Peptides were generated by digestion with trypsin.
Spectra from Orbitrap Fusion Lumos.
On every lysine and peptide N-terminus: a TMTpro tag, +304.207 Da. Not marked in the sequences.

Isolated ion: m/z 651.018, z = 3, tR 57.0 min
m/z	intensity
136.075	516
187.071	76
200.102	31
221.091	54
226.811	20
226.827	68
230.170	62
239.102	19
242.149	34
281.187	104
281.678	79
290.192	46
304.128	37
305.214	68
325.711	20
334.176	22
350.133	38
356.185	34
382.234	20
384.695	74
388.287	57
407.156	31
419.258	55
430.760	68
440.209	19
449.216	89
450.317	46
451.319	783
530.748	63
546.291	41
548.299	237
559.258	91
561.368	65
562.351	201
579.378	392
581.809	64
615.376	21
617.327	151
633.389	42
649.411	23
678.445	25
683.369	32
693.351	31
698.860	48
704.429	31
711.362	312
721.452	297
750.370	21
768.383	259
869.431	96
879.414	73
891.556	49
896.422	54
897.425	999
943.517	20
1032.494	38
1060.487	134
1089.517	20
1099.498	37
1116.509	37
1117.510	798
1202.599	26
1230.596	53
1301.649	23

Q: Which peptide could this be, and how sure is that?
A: NEYGEYGLAAQK (confidence 0.99)

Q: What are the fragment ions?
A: y1 at 451.319, y2 at 579.378, y2²⁺ at 290.192, y3²⁺ at 325.711, y4 at 721.452, y6 at 891.556, b1 at 419.258, b2 at 548.299, b3 at 711.362, b4 at 768.383, b5 at 897.425, b6 at 1060.487, b7 at 1117.510, b8 at 1230.596, y2-H2O at 561.368, y2-NH3 at 562.351, y2-NH3²⁺ at 281.678, y3-NH3 at 633.389, y4-NH3 at 704.429, b3-H2O at 693.351, b4-H2O at 750.370, b5-H2O at 879.414, b7-H2O at 1099.498, a3 at 683.369, a5 at 869.431, a6 at 1032.494, a7 at 1089.517, a8 at 1202.599, GE internal at 187.071, AQ internal at 200.102, YG internal at 221.091, GLA internal at 242.149, YGL internal at 334.176, EYG internal at 350.133, GEYG internal at 407.156, imm Y at 136.075, whole tag at 305.214